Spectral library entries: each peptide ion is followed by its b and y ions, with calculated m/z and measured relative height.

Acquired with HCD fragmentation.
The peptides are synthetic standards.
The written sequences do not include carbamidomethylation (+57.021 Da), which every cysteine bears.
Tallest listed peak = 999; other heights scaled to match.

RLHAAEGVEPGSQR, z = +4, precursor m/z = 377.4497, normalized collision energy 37
175.119 ... 340 = y1; 204.129 ... 410 = b3²⁺; 239.648 ... 709 = b4²⁺; 270.192 ... 80 = b2; 272.646 ... 230 = y5²⁺; 275.166 ... 400 = b5²⁺
303.178 ... 110 = y2; 339.688 ... 200 = b6²⁺; 368.198 ... 699 = b7²⁺; 390.210 ... 260 = y3; 407.251 ... 689 = b3; 447.231 ... 999 = y4
478.288 ... 310 = b4; 544.284 ... 759 = y5; 549.326 ... 150 = b5; 678.368 ... 200 = b6; 735.390 ... 769 = b7; 834.458 ... 40 = b8

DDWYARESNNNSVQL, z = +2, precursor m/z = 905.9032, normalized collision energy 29
132.102 ... 70 = y1; 260.160 ... 719 = y2; 359.229 ... 130 = y3; 417.140 ... 420 = b3; 683.276 ... 130 = b11²⁺; 726.792 ... 280 = b12²⁺
807.342 ... 240 = b6; 936.385 ... 180 = b7; 1023.417 ... 160 = b8; 1137.460 ... 230 = b9; 1160.565 ... 110 = y10; 1231.603 ... 220 = y11
1251.503 ... 250 = b10; 1365.545 ... 380 = b11; 1394.666 ... 100 = y12; 1452.578 ... 589 = b12; 1551.646 ... 999 = b13

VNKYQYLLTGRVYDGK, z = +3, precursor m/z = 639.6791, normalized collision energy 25
147.113 ... 170 = y1; 204.134 ... 999 = y2; 214.119 ... 260 = b2; 319.161 ... 70 = y3; 342.214 ... 90 = b3; 397.711 ... 20 = y7²⁺
398.703 ... 30 = b6²⁺; 448.235 ... 60 = y8²⁺; 455.245 ... 30 = b7²⁺; 482.225 ... 30 = y4; 504.777 ... 60 = y9²⁺; 505.277 ... 130 = b4
561.319 ... 70 = y10²⁺; 562.311 ... 20 = b9²⁺; 633.336 ... 80 = b5; 642.851 ... 210 = y11²⁺; 706.880 ... 370 = y12²⁺; 788.412 ... 949 = y13²⁺
794.416 ... 70 = y7; 796.399 ... 50 = b6; 852.459 ... 619 = y14²⁺; 857.452 ... 619 = b14²⁺; 885.962 ... 60 = b15²⁺; 895.463 ... 230 = y8
909.483 ... 190 = b7; 1008.547 ... 120 = y9; 1121.631 ... 40 = y10; 1123.615 ... 20 = b9